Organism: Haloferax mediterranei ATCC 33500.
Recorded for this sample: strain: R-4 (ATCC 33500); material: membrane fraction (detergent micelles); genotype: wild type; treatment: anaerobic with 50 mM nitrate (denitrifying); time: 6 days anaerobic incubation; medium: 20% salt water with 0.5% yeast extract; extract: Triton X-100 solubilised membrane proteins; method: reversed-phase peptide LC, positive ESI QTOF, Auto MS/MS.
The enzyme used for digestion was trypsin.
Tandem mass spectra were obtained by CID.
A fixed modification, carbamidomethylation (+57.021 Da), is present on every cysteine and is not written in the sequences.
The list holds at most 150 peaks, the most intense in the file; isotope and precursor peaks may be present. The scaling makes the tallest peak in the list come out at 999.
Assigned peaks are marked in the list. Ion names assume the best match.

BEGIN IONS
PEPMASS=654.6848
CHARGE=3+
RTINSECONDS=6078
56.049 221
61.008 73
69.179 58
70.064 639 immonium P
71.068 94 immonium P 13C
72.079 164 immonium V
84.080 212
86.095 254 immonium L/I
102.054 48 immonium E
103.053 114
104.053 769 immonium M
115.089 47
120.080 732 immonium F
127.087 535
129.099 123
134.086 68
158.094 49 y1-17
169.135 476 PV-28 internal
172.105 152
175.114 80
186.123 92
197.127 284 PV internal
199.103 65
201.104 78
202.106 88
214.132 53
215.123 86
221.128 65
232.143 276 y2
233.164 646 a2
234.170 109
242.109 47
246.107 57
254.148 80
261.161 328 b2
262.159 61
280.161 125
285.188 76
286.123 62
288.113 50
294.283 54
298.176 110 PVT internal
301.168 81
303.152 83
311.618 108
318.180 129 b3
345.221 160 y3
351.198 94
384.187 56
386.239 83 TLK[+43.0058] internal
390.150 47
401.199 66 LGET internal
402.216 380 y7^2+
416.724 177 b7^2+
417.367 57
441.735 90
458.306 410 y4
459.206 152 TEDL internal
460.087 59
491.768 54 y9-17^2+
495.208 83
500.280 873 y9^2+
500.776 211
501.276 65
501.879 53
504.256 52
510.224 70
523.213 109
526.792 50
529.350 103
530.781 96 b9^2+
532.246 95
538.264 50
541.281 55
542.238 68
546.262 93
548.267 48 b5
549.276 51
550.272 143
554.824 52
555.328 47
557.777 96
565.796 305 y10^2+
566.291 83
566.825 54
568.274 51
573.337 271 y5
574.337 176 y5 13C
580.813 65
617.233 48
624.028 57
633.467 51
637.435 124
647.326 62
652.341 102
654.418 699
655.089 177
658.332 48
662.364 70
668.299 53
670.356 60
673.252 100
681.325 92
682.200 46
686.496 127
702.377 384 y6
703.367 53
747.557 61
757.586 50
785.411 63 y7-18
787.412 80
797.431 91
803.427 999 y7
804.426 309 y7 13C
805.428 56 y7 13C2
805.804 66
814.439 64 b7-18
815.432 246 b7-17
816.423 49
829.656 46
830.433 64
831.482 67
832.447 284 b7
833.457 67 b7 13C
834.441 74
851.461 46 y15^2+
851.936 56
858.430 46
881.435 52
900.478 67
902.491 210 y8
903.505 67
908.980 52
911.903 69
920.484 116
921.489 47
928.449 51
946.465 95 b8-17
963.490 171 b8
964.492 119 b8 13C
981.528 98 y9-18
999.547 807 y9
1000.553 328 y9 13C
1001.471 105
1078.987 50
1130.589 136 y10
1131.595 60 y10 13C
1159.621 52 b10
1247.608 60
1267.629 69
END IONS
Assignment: FLGETLK[+43.0058]MPVTEDLLGR (highly likely, 90%)
Chemical formula: C87H144N22O27S | Share of listed intensity explained: 59% | Cleavages seen: 12 of 16 | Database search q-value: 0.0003 | Source protein: A-type ATP synthase subunit B (atpB, I3R1D2) | Neutral mass: 1961.033 Da | Order taken from the database: F1-L2, E4-T5, L6-K7, G16-R17